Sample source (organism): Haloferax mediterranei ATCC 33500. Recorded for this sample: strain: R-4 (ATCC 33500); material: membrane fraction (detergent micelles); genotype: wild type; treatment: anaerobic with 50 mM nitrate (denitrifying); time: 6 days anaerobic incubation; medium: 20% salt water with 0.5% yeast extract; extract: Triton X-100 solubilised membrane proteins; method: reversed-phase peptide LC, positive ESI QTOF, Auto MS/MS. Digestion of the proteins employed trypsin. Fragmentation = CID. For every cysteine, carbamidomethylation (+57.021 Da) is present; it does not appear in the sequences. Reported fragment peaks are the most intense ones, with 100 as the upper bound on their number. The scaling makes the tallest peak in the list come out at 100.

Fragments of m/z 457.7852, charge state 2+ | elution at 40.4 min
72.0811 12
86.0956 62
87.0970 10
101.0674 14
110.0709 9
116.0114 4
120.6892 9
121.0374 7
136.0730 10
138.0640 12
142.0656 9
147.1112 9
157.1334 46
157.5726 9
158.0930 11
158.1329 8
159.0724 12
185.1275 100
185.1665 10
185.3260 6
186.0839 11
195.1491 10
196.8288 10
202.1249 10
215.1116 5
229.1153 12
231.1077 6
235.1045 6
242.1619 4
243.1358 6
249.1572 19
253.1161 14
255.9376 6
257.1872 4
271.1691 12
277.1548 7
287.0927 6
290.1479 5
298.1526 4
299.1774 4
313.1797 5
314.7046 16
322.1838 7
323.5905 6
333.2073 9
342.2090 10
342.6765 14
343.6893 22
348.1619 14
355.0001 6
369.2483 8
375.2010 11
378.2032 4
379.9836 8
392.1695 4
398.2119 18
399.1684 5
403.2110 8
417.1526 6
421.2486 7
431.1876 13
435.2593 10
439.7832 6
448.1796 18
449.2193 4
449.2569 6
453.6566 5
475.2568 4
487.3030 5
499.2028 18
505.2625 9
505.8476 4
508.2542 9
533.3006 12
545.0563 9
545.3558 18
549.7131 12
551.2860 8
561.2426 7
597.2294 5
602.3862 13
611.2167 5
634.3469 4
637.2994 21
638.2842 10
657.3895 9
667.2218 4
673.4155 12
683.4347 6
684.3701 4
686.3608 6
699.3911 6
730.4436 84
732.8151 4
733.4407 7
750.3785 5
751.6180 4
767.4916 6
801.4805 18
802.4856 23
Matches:
1. LAGAGLVVSK (secure, 99%)
Modified residues: none
Formula: C41H75N11O12
Monoisotopic mass: 913.5597 Da
Precursor mass error: -4.2 ppm
Bonds covered: 7 of 9
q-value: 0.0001
Residues whose order the peaks leave open: L6-V7, V8-S9
Fragment annotation:
y1 147.1112
y3 333.2073
y5 545.3558
y6 602.3862
y7 673.4155
y8 730.4436
y9 801.4805
b2 185.1275
b4 313.1797
a2 157.1334
internal GAG 186.0839
internal GLVV 369.2483
V immonium 72.0811
L/I immonium 86.0956